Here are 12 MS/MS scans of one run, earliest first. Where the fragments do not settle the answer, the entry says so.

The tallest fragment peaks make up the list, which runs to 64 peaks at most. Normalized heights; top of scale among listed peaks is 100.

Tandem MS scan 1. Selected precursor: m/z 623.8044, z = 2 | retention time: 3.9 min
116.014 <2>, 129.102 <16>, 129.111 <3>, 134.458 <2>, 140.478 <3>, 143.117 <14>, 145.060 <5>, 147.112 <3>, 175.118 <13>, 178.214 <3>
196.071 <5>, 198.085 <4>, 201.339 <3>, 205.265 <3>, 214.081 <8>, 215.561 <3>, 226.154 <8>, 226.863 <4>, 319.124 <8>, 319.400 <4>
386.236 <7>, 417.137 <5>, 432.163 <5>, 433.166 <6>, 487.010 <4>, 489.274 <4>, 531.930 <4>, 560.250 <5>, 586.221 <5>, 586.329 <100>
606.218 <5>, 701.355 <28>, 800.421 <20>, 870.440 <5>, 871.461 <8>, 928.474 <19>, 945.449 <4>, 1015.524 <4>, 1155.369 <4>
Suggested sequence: GSSSGAVDPSVQR
Confidence: 99%
Alternative assignments: none in contention
Calculated monoisotopic mass: 1245.5949 Da; Intensity explained: 61%; Backbone bonds with an ion: 9 of 12; Precursor neutral mass: 1245.594 Da
Fragment ions:
mz,ion
175.118,y1
489.274,y4
586.329,y5
701.355,y6
800.421,y7
871.461,y8
928.474,y9
1015.524,y10
145.060,b2
319.124,b4
214.081,b3-H2O

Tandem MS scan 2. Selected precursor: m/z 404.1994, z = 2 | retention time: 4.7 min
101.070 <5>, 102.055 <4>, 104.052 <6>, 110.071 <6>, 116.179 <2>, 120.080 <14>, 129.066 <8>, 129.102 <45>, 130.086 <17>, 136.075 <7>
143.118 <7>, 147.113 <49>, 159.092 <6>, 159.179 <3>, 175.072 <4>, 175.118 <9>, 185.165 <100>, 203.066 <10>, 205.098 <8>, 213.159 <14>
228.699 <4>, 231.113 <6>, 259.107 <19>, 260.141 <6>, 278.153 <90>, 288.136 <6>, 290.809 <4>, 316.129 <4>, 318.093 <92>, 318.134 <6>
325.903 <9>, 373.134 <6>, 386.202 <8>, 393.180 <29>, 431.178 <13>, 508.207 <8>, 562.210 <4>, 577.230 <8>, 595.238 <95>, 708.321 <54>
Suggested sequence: VLSDDMK
Confidence: 99%
Alternative assignments: none in contention
Calculated monoisotopic mass: 806.3844 Da; Intensity explained: 81%; Backbone bonds with an ion: 6 of 6; Precursor neutral mass: 806.384 Da
Fragment ions:
mz,ion
147.113,y1
278.153,y2
393.180,y3
508.207,y4
595.238,y5
708.321,y6
213.159,b2
129.102,y1-H2O
130.086,y1-NH3
260.141,y2-H2O
577.230,y5-H2O
185.165,a2
175.072,internal SD-CO
203.066,internal SD
318.093,internal SDD
431.178,internal LSDD
104.052,imm M

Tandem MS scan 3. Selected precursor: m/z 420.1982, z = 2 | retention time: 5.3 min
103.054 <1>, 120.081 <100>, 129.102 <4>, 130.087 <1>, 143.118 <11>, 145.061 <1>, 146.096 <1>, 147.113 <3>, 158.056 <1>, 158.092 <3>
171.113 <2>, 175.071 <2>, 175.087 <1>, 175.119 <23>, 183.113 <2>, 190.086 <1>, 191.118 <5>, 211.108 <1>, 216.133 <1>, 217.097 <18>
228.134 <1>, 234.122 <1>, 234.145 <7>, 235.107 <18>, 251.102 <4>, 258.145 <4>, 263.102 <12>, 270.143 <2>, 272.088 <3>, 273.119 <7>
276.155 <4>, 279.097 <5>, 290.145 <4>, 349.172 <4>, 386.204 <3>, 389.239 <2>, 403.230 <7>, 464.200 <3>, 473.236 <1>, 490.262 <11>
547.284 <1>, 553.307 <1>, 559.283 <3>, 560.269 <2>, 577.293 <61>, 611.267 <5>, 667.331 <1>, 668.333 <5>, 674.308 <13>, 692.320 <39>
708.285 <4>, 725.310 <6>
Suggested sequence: FDSSLDR
Confidence: 99%
Alternative assignments: none in contention
Calculated monoisotopic mass: 838.3821 Da; Intensity explained: 72%; Backbone bonds with an ion: 6 of 6; Precursor neutral mass: 838.382 Da
Fragment ions:
mz,ion
175.119,y1
290.145,y2
403.230,y3
490.262,y4
577.293,y5
692.320,y6
263.102,b2
158.092,y1-NH3
273.119,y2-NH3
386.204,y3-NH3
473.236,y4-NH3
559.283,y5-H2O
560.269,y5-NH3
674.308,y6-H2O
235.107,a2
175.071,internal SS
120.081,imm F

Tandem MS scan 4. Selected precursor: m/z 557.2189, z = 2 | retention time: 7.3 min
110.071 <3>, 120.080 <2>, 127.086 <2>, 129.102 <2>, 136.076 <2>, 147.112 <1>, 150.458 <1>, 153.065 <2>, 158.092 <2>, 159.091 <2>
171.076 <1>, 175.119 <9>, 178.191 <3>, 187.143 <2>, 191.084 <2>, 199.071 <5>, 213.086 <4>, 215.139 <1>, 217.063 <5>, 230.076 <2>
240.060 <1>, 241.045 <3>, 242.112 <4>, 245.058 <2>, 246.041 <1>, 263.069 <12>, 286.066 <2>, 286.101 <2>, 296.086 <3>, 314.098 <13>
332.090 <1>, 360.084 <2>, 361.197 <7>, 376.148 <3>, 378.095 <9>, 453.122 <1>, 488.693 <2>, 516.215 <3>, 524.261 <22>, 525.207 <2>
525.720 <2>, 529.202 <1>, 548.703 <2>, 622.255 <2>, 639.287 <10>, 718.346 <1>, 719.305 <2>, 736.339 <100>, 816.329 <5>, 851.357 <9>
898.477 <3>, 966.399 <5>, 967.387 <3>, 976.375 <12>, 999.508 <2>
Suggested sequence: M[+15.9949]DDPDYWR
Confidence: 99%
Alternative assignments: none in contention
Calculated monoisotopic mass: 1112.4233 Da; Intensity explained: 69%; Backbone bonds with an ion: 7 of 7; Precursor neutral mass: 1112.423 Da
Fragment ions:
mz,ion
175.119,y1
361.197,y2
524.261,y3
639.287,y4
736.339,y5
966.399,y7
263.069,b2
378.095,b3
158.092,y1-NH3
622.255,y4-NH3
199.071,b2-CH4SO
245.058,b2-H2O
314.098,b3-CH4SO
360.084,b3-H2O
548.703,precursor-NH3++
213.086,internal DP
376.148,internal PDY
136.076,imm Y
159.091,imm W

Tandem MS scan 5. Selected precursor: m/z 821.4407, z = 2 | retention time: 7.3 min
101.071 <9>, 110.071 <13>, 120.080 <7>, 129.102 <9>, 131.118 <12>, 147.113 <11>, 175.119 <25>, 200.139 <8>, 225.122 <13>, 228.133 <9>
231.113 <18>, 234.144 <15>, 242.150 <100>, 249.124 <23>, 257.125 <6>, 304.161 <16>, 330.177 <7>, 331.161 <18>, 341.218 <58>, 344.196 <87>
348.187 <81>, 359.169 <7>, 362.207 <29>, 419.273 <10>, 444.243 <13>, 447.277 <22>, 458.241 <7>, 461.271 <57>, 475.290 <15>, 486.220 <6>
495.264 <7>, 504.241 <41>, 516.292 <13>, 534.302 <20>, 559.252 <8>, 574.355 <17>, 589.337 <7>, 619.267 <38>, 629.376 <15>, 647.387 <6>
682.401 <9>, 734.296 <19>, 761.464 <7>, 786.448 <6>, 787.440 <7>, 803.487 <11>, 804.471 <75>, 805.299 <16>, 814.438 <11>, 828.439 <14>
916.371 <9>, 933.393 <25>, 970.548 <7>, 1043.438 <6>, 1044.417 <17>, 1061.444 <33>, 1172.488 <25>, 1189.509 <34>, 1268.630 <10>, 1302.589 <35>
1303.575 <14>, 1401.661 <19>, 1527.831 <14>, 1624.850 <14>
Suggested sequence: NPFEAIRPGSAQQVK
Confidence: 90%
Alternative assignments: none in contention
Calculated monoisotopic mass: 1640.8635 Da; Intensity explained: 8%; Backbone bonds with an ion: 7 of 14; Precursor neutral mass: 1640.867 Da
Fragment ions:
mz,ion
147.113,y1
814.438,y8
970.548,y9
1527.831,y14
359.169,b3
559.252,b5
828.439,b7
1268.630,b12
129.102,y1-H2O
101.071,imm Q
120.080,imm F

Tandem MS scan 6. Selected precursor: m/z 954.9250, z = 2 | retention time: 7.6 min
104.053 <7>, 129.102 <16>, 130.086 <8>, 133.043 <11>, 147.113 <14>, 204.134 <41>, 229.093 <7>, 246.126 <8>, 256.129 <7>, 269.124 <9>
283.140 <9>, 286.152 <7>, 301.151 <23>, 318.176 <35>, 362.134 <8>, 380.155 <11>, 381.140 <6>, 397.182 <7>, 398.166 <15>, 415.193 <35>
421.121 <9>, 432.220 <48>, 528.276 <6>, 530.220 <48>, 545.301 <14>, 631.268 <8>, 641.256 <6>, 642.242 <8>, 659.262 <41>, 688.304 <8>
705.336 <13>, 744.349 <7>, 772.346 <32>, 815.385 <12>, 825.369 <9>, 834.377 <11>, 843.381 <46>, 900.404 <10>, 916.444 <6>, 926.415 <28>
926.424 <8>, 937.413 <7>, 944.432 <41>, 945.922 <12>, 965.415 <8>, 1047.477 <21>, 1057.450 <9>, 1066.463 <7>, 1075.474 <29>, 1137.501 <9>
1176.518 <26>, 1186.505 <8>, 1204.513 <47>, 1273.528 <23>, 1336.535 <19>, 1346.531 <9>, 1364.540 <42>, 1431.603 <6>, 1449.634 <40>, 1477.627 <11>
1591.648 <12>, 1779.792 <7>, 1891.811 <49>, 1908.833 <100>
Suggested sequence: EREDEIATMEC[+57.0215]INNGK
Confidence: 99%
Alternative assignments: none in contention
Calculated monoisotopic mass: 1907.8353 Da; Intensity explained: 82%; Backbone bonds with an ion: 15 of 15; Precursor neutral mass: 1907.835 Da
Fragment ions:
mz,ion
147.113,y1
204.134,y2
318.176,y3
432.220,y4
545.301,y5
705.336,y6
834.377,y7
965.415,y8
1066.463,y9
1137.501,y10
1779.792,y15
286.152,b2
415.193,b3
530.220,b4
659.262,b5
772.346,b6
843.381,b7
944.432,b8
1075.474,b9
1204.513,b10
1364.540,b11
1477.627,b12
129.102,y1-H2O
130.086,y1-NH3
301.151,y3-NH3
528.276,y5-NH3
688.304,y6-NH3
269.124,b2-NH3
397.182,b3-H2O
398.166,b3-NH3
641.256,b5-H2O
825.369,b7-H2O
926.424,b8-H2O
1057.450,b9-H2O
1186.505,b10-H2O
1346.531,b11-H2O
631.268,a5
744.349,a6
815.385,a7
1047.477,a9
1176.518,a10
1449.634,a12
945.922,precursor-H2O++
1908.833,precursor
229.093,internal NN
421.121,internal MEC[+57.0215]
104.053,imm M
133.043,imm C(cam)

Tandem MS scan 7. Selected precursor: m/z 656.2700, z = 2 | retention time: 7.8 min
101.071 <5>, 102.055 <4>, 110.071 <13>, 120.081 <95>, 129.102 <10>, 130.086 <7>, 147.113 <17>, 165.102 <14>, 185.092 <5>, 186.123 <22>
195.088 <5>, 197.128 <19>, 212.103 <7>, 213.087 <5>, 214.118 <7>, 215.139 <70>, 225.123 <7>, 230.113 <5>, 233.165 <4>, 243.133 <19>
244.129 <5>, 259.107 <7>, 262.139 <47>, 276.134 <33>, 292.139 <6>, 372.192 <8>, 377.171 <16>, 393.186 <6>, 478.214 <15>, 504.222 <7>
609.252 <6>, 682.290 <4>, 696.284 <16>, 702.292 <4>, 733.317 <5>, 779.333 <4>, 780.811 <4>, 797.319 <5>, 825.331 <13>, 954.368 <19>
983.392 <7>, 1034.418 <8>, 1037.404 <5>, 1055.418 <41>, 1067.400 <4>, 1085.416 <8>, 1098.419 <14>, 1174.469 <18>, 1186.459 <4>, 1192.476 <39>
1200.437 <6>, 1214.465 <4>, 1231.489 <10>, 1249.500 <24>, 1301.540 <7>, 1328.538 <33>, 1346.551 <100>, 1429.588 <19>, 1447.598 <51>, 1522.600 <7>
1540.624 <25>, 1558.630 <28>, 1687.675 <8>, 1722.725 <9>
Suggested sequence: NVDWDMM[+15.9949]EQK
Confidence: 55%
Alternative assignments: NVDWDM[+15.9949]MEQK [35%]
Precursor neutral mass: 1310.525 Da
Fragment ions (best match):
mz,ion
147.113,y1
682.290,y5
797.319,y6
983.392,y7
1098.419,y8
214.118,b2
129.102,y1-H2O
130.086,y1-NH3
733.317,y6-CH4SO
1034.418,y8-CH4SO
186.123,a2
101.071,imm Q
102.055,imm E

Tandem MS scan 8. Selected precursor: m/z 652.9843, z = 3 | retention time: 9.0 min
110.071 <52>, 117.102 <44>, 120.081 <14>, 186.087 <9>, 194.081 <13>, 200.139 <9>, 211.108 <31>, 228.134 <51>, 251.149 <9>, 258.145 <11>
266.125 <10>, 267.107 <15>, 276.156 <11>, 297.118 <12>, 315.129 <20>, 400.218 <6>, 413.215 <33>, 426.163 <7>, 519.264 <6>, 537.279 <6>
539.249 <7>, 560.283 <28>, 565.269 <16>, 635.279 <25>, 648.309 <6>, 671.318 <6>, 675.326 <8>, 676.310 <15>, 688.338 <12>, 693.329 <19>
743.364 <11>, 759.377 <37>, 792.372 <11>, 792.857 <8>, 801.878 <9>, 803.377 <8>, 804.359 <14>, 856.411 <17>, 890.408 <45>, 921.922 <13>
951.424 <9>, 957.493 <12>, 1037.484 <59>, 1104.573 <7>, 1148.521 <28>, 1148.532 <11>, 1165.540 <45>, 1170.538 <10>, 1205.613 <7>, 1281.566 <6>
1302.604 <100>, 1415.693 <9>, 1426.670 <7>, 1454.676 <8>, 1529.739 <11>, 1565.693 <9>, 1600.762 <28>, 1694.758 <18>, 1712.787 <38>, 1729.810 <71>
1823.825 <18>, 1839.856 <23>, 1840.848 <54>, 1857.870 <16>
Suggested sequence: VQEANIHQFMAQFHEK
Confidence: 99%
Alternative assignments: none in contention
Calculated monoisotopic mass: 1955.9312 Da; Intensity explained: 72%; Backbone bonds with an ion: 14 of 15; Precursor neutral mass: 1955.931 Da
Fragment ions:
mz,ion
276.156,y2
413.215,y3
560.283,y4
688.338,y5
759.377,y6
890.408,y7
1037.484,y8
1165.540,y9
1302.604,y10
1415.693,y11
1529.739,y12
1600.762,y13
1729.810,y14
1857.870,y15
228.134,b2
258.145,y2-H2O
671.318,y5-NH3
1148.521,y9-NH3
792.372,y13-NH3++
1712.787,y14-NH3
856.411,y14-H2O++
1839.856,y15-H2O
1840.848,y15-NH3
211.108,b2-NH3
200.139,a2
186.087,internal AN
251.149,internal IH
266.125,internal HQ
267.107,internal HE
297.118,internal EAN-H2O
315.129,internal EAN
110.071,imm H
120.081,imm F

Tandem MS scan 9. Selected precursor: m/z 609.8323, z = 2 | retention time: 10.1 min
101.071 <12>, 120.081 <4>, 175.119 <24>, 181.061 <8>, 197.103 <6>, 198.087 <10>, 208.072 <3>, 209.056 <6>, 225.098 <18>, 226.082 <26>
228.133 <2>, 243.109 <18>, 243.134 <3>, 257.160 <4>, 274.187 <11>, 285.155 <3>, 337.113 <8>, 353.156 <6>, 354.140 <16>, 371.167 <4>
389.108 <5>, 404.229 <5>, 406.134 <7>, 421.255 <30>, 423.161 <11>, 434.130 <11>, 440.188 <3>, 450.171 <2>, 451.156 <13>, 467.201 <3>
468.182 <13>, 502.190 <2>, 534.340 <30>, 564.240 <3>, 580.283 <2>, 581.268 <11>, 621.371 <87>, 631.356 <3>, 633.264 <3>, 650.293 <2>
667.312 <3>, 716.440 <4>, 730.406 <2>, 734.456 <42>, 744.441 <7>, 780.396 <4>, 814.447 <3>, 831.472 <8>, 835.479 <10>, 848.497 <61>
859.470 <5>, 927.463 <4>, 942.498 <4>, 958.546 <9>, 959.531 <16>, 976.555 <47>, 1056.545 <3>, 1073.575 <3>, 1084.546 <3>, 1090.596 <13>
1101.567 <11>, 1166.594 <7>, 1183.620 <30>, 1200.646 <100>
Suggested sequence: QNQNLSLFVR
Confidence: 99%
Alternative assignments: none in contention
Calculated monoisotopic mass: 1217.6517 Da; Intensity explained: 64%; Backbone bonds with an ion: 9 of 9; Precursor neutral mass: 1217.650 Da
Fragment ions:
mz,ion
175.119,y1
274.187,y2
421.255,y3
534.340,y4
621.371,y5
734.456,y6
848.497,y7
976.555,y8
1090.596,y9
243.109,b2
371.167,b3
257.160,y2-NH3
404.229,y3-NH3
716.440,y6-H2O
831.472,y7-NH3
958.546,y8-H2O
959.531,y8-NH3
1073.575,y9-NH3
225.098,b2-H2O
226.082,b2-NH3
353.156,b3-H2O
354.140,b3-NH3
467.201,b4-H2O
468.182,b4-NH3
580.283,b5-H2O
581.268,b5-NH3
667.312,b6-H2O
780.396,b7-H2O
927.463,b8-H2O
101.071,a1
228.133,internal NL
120.081,imm F

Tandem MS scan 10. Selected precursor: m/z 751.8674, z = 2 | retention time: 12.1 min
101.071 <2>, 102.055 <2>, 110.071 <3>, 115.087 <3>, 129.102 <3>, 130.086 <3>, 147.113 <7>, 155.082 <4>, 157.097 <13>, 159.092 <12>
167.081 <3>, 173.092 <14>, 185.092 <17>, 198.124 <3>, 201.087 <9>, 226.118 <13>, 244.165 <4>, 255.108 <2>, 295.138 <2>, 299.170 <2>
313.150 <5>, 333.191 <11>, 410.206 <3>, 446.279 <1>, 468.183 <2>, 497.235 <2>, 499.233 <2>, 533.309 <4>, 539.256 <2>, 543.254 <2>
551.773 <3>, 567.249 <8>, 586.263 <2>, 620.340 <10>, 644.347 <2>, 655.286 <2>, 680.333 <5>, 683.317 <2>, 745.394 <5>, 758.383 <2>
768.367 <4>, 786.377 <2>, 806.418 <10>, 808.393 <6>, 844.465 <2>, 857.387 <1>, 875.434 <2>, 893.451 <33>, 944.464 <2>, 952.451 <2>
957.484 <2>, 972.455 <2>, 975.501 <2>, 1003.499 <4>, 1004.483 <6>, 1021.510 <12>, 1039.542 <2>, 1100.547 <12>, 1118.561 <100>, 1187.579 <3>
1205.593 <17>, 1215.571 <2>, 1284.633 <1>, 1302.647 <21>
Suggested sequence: AEPSPQSWSSLWK
Confidence: 99%
Alternative assignments: none in contention
Calculated monoisotopic mass: 1501.7201 Da; Intensity explained: 82%; Backbone bonds with an ion: 11 of 12; Precursor neutral mass: 1501.720 Da
Fragment ions:
mz,ion
147.113,y1
333.191,y2
446.279,y3
533.309,y4
620.340,y5
806.418,y6
893.451,y7
1021.510,y8
1118.561,y9
1205.593,y10
1302.647,y11
201.087,b2
129.102,y1-H2O
130.086,y1-NH3
875.434,y7-H2O
1003.499,y8-H2O
1004.483,y8-NH3
1100.547,y9-H2O
1187.579,y10-H2O
1284.633,y11-H2O
173.092,a2
157.097,internal PS-CO
167.081,internal PS-H2O
185.092,internal PS
198.124,internal PQ-CO
226.118,internal PQ
295.138,internal SPQ-H2O
313.150,internal SPQ
410.206,internal PSPQ
497.235,internal PSPQS
499.233,internal PQSW
586.263,internal PQSWS
683.317,internal PSPQSW
101.071,imm Q
102.055,imm E
159.092,imm W

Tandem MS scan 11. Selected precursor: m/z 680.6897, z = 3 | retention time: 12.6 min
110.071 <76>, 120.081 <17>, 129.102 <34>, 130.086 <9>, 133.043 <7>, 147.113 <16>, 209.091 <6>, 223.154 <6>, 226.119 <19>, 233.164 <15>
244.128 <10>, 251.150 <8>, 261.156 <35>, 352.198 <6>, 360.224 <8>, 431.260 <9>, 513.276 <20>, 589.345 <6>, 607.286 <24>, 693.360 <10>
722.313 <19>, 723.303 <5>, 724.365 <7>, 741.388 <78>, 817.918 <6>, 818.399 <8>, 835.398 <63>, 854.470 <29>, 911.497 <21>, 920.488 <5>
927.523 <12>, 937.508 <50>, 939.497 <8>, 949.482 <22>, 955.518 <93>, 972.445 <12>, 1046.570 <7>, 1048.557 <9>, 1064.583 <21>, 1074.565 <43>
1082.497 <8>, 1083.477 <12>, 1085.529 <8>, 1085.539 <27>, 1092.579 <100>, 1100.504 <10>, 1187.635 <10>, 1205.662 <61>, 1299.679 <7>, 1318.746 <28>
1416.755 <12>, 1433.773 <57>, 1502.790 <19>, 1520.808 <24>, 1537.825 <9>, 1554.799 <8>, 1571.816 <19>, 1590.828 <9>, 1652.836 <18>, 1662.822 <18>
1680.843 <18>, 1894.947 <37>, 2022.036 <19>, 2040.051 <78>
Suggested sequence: QRLDIDLTHLIDSC[+57.0215]VNK
Confidence: 99%
Alternative assignments: none in contention
Calculated monoisotopic mass: 2039.0470 Da; Intensity explained: 77%; Backbone bonds with an ion: 12 of 16; Precursor neutral mass: 2039.047 Da
Fragment ions:
mz,ion
147.113,y1
261.156,y2
360.224,y3
607.286,y5
722.313,y6
835.398,y7
1085.539,y9
1299.679,y11
513.276,b4
741.388,b6
854.470,b7
955.518,b8
1092.579,b9
1205.662,b10
1318.746,b11
1433.773,b12
1520.808,b13
1680.843,b14
129.102,y1-H2O
130.086,y1-NH3
244.128,y2-NH3
724.365,b6-NH3
937.508,b8-H2O
1074.565,b9-H2O
1416.755,b12-NH3
1502.790,b13-H2O
1662.822,b14-H2O
927.523,a8
1064.583,a9
1652.836,a14
2040.051,precursor
223.154,internal HL-CO
251.150,internal HL
352.198,internal LTH
110.071,imm H
133.043,imm C(cam)

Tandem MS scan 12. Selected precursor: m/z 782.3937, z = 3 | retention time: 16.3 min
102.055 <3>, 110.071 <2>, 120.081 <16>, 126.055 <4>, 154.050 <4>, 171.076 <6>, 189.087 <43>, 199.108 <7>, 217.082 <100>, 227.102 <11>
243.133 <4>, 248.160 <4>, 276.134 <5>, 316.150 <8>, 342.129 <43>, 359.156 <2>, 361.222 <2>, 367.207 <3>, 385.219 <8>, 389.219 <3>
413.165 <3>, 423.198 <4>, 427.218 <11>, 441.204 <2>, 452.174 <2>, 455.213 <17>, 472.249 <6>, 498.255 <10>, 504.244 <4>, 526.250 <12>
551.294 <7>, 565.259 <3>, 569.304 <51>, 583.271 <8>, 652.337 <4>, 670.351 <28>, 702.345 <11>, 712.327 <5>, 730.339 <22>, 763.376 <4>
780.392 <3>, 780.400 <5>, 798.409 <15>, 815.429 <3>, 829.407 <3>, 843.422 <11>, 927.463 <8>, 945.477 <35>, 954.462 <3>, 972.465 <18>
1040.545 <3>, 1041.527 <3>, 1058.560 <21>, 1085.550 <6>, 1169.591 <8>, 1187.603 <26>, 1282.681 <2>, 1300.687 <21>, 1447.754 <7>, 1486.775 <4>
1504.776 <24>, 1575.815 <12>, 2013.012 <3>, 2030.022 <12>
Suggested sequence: SEVPEDLAGFIELFQTPSHTK
Confidence: 99%
Alternative assignments: none in contention
Calculated monoisotopic mass: 2344.1587 Da; Intensity explained: 81%; Backbone bonds with an ion: 15 of 20; Precursor neutral mass: 2344.159 Da
Fragment ions:
mz,ion
248.160,y2
385.219,y3
472.249,y4
569.304,y5
670.351,y6
798.409,y7
945.477,y8
1058.560,y9
1187.603,y10
1300.687,y11
1447.754,y12
1504.776,y13
1575.815,y14
2030.022,y18
217.082,b2
316.150,b3
367.207,y3-H2O
551.294,y5-H2O
652.337,y6-H2O
780.400,y7-H2O
927.463,y8-H2O
1040.545,y9-H2O
1041.527,y9-NH3
1169.591,y10-H2O
1282.681,y11-H2O
1486.775,y13-H2O
189.087,a2
199.108,internal TP
227.102,internal PE
243.133,internal IE
276.134,internal FQ
342.129,internal PED
389.219,internal LFQ
423.198,internal TPSH
455.213,internal EVPE
526.250,internal PEDLA
583.271,internal PEDLAG
102.055,imm E
110.071,imm H
120.081,imm F

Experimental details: Conditions of this sample: material: cells. Enzyme used for proteolysis: trypsin. Data acquired on Orbitrap Fusion Lumos.